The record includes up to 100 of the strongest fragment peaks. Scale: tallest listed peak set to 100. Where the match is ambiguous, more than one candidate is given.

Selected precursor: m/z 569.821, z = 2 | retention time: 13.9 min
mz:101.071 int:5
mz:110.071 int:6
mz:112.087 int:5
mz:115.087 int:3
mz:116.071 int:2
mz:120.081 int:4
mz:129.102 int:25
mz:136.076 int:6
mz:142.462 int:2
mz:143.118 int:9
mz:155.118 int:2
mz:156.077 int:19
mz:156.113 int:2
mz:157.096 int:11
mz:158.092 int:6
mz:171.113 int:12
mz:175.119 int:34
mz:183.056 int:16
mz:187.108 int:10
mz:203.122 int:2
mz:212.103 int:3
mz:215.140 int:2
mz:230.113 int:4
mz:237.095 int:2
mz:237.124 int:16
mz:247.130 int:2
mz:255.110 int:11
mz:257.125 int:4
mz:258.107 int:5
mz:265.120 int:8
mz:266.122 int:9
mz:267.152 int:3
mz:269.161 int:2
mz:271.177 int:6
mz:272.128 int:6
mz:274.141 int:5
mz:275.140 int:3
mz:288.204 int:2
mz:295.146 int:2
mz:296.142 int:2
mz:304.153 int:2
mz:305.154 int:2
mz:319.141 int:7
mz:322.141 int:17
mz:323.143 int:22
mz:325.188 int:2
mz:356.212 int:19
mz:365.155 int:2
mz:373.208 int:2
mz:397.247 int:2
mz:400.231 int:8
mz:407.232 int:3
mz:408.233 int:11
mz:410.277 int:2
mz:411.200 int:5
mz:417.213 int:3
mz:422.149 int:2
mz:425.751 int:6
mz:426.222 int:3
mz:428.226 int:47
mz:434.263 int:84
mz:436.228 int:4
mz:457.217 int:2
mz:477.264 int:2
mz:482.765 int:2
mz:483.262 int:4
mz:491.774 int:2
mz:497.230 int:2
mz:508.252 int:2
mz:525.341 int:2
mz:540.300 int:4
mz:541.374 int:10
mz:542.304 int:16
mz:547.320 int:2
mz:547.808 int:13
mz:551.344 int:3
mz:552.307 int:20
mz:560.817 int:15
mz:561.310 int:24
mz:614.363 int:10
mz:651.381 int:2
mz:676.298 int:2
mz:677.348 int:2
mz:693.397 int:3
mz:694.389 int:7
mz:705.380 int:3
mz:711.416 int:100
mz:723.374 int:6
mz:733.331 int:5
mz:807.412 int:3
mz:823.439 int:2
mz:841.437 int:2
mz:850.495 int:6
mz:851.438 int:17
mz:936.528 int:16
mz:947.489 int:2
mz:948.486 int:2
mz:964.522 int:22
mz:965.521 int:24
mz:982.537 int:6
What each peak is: y1 +R (175.119); y2 +L (288.204); y5 +PTQ (614.363); y6 +P (711.416); y6++ (356.212); y7++ +R (434.263); y8 +D (982.537); y8++ (491.774); b2 +GV (157.096); b4 +DR (428.226); b7 +PPT (723.374); b8 +Q (851.438); b8++ (426.222); b9 +L (964.522); b9++ (482.765); y1-NH3 (158.092); y2-NH3 (271.177); y6-NH3 (694.389); y7-NH3 (850.495); y7-NH3++ (425.751); y8-NH3 (965.521); y8-NH3++ (483.262); b4-NH3 (411.200); b5-NH3 (508.252); b8-H2O++ (417.213); b9-NH3 (947.489); a2 (129.102); a4 (400.231); a8 (823.439); a9 (936.528); precursor-H2O++ (560.817); precursor-NH3++ (561.310); internal-TQ-H2O (212.103); internal-TQ (230.113); Q immonium (101.071); R-NH3 immonium (112.087); b9-NH3 M+1 (948.486)
Interpretation: GVDRPPTQLR
Est. probability: 0.99
Other possibilities: none
Modified residues: none; Molecular formula: C48H83N17O15; Monoisotopic mass: 1137.6255 Da; Bond coverage: 7 of 9; Precursor neutral mass: 1137.627 Da; Specificity: one end was not made by the enzyme

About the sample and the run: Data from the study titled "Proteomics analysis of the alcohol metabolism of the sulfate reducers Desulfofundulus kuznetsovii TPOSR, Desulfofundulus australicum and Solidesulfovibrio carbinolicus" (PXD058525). Experimental condition: organism: Desulfofundulus kuznetsovii; strain: TPOSR; material: cells; genotype: wild type; treatment: electron donor: lactate (control); dose: 20 mM; time: mid-exponential phase; setting: 55 °C. Proteins were digested with trypsin. Run on Orbitrap Exploris 480, fragmented with HCD.